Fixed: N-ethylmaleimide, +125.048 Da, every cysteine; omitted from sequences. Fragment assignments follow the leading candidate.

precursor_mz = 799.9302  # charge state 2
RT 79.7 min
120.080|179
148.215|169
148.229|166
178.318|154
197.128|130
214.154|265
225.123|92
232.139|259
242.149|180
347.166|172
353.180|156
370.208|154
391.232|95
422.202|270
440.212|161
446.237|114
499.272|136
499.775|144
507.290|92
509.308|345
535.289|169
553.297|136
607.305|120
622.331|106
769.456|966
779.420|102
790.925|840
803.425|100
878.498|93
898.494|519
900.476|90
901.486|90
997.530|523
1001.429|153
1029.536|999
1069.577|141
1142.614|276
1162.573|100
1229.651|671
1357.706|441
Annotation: 232.139 (y2), 347.166 (y3), 446.237 (y4), 769.456 (y7), 898.494 (y8), 1029.536 (y9), 1142.614 (y10), 1229.651 (y11), 1357.706 (y12), 242.149 (b2), 370.208 (b3), 225.123 (b2-NH3), 353.180 (b3-NH3), 440.212 (b4-NH3), 553.297 (b5-NH3), 214.154 (a2), 790.925 (p-H2O²⁺)
Hits:
1. QLQSLMEPLLVDGR, probability 99%
Elemental formula: C69H119N19O22S | Precursor error: -2.5 ppm | Intensity explained: 64% | Bonds covered: 9 of 13 | Protein: 28 kDa ribonucleo protein (FGENESH: predicted gene_5.186, A0A0K3CE30) | Protein positions: 131-144 | Neutral mass: 1597.846 Da | Order not fixed by the main ion series: Q1-L2, P8-L10, G13-R14

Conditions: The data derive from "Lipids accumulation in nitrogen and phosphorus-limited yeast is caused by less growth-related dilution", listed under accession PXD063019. Species in the dataset: Yarrowia lipolytica and Rhodotorula toruloides. Sample details: strain: IFO0880; material: cells; method: label-free data-dependent acquisition, Orbitrap Fusion Lumos. Cleaved with trypsin. Frag. method: HCD.